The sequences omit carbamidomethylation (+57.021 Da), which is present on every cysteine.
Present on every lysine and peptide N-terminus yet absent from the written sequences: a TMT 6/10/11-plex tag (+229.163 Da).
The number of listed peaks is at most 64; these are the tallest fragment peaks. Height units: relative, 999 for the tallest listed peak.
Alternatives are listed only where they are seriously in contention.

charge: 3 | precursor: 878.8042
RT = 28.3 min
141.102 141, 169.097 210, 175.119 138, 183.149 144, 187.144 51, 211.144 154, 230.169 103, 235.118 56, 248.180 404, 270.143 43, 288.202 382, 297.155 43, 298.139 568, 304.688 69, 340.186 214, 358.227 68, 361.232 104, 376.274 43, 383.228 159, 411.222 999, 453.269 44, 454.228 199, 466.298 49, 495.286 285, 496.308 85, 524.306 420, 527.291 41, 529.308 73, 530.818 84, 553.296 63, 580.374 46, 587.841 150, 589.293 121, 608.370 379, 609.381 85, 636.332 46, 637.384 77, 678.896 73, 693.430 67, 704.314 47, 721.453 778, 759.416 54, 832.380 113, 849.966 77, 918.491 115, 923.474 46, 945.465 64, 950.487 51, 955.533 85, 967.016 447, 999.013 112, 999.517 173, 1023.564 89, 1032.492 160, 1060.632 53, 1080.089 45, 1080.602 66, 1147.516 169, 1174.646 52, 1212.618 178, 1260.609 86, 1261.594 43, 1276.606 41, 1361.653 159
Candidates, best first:
1. QHIIPLENVTIDSIQDEGDLR, probability 0.99
Mods: only the fixed ones
Calculated monoisotopic mass: 2633.3863 Da
Mass error: +1.7 ppm
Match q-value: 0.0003
Taxon: Gallus gallus
Observed mass: 2633.391 Da
Fragment annotation: y1 175.119; y2 288.202; y5 589.293; y6 704.314; y7 832.380; y8 945.465; y9 1032.492; y10 1147.516; y11 1260.609; y12 1361.653; b1 358.227; b2 495.286; b3 608.370; b3^2 304.688; b4 721.453; b4^2 361.232; b6^2 466.298; b7 1060.632; b7^2 530.818; b8^2 587.841; b10-H2O^2 678.896; a3 580.374; int PLE 340.186; int IPLE 453.269; int PLEN 454.228; int PLENV 553.296; whole tag 230.169

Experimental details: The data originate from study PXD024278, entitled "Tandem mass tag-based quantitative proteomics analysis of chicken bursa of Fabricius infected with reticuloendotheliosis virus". Taxon: Gallus gallus. Recorded for this sample: strain: specific-pathogen-free chicken; material: bursa of Fabricius; fraction: 5. Protease used: trypsin. Recorded with HCD fragmentation (instrument: Q Exactive Plus).